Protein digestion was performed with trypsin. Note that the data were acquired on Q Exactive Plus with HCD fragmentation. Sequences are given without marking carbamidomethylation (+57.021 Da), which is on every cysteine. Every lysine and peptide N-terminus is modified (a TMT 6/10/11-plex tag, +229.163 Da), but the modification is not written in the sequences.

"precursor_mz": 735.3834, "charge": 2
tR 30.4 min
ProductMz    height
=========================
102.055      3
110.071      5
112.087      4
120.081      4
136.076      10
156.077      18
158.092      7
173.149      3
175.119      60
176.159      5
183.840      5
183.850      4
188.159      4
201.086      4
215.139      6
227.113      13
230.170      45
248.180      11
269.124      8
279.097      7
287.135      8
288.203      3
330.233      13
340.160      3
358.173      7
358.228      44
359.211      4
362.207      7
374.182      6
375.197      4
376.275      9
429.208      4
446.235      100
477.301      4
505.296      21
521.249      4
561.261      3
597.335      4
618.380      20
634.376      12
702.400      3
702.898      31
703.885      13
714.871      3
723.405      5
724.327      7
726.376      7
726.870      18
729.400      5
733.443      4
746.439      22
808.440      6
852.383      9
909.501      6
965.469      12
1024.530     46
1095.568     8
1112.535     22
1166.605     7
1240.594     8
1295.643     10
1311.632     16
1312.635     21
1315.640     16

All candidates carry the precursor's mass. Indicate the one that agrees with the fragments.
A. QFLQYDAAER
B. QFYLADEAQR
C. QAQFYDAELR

Choice A (QFLQYDAAER). b and y ions matched: 17 for A, 6 for B and 6 for C.

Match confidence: very strong, 99%
Assigned peaks: 446.235 is y4 | 175.119 is y1 | 1024.530 is b6 | 230.170 is whole tag | 358.228 is b1 | 746.439 is b4 | 1112.535 is y9 | 505.296 is b2 | 618.380 is b3 | 726.870 is precursor-NH3²⁺ | 330.233 is a1 | 965.469 is y8 | 1295.643 is b9 | 136.076 is Y immonium | 852.383 is y7 | 287.135 is y2-NH3 | 1095.568 is b7 | 358.173 is y3-NH3 | 158.092 is y1-NH3 | 726.376 is precursor-H2O²⁺ | 1166.605 is b8 | 724.327 is y6 | 279.097 is internal-YD | 909.501 is b5 | 112.087 is R-NH3 immonium | 120.081 is F immonium | 201.086 is internal-AE | 477.301 is a2 | 429.208 is y4-NH3 | 375.197 is y3 | 561.261 is y5 | 102.055 is E immonium